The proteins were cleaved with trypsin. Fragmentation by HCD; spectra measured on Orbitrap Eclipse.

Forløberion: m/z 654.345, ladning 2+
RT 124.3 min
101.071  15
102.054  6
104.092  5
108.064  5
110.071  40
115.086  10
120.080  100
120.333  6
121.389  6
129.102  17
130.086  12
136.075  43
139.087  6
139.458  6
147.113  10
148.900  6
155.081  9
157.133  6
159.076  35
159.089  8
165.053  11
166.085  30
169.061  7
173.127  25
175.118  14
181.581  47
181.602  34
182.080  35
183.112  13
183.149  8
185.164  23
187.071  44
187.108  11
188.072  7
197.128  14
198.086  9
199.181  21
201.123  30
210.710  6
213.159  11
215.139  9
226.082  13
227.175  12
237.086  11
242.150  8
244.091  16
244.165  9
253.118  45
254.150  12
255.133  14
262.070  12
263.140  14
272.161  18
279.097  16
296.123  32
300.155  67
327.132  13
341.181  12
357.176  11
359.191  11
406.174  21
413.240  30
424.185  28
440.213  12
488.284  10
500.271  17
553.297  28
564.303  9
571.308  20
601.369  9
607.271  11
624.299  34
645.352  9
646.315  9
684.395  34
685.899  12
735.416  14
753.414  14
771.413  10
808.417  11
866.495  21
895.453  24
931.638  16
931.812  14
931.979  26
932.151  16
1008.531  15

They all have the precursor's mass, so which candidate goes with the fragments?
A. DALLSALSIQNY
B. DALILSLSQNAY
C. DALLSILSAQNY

Choice A, DALLSALSIQNY. b and y ion matches: 14 for A, 7 for B and 10 for C.

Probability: 99%
Marked peaks: 101.071 imm(Q) | 136.075 imm(Y) | 159.076 a2 | 169.061 b2-H2O | 182.080 y1 | 187.071 b2 | 188.072 b2 13C | 272.161 a3 | 279.097 y2-NH3 | 296.123 y2 | 300.155 b3 | 359.191 int SALS | 406.174 y3-H2O | 413.240 b4 | 424.185 y3 | 500.271 b5 | 553.297 b6-H2O | 571.308 b6 | 607.271 y5-NH3 | 624.299 y5 | 684.395 b7 | 753.414 b8-H2O | 771.413 b8 | 808.417 y7 | 866.495 b9-H2O | 895.453 y8 | 1008.531 y9